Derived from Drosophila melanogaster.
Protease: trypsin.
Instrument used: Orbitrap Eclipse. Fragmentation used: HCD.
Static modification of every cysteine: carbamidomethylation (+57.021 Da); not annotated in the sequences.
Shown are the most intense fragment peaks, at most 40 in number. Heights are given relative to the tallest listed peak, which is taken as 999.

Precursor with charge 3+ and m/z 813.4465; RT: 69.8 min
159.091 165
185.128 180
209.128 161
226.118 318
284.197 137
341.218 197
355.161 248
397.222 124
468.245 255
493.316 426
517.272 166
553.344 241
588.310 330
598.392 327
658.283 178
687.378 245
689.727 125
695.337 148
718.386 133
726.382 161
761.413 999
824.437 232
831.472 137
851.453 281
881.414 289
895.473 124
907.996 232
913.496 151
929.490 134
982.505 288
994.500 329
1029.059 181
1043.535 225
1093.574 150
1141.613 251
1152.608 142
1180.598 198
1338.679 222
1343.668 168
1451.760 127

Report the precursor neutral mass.
That works out to 2437.318 Da: (m/z − 1.00728) × 3.

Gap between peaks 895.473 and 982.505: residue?
Difference 87.032, in line with serine (S) (residue mass 87.032).

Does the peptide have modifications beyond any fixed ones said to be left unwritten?
Yes, namely deamidation on Q12.

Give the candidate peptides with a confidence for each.
GVPQEIIHLIGQ(+0.98)GISAHVAGAAGNK, probability 0.95

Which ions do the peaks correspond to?
- internal-LIG, 284.197
- internal-PQE, 355.161
- internal-PQEI, 468.245
- y6, 517.272
- y7, 588.310
- y8, 687.378
- internal-PQEIIH, 718.386
- y16^2+, 726.382
- y23^3+, 761.413
- y9, 824.437
- y18^2+, 851.453
- y10, 895.473
- y19^2+, 907.996
- y11, 982.505
- y21^2+, 1029.059
- y23^2+, 1141.613
- y13, 1152.608
- y15, 1338.679
- y16, 1451.760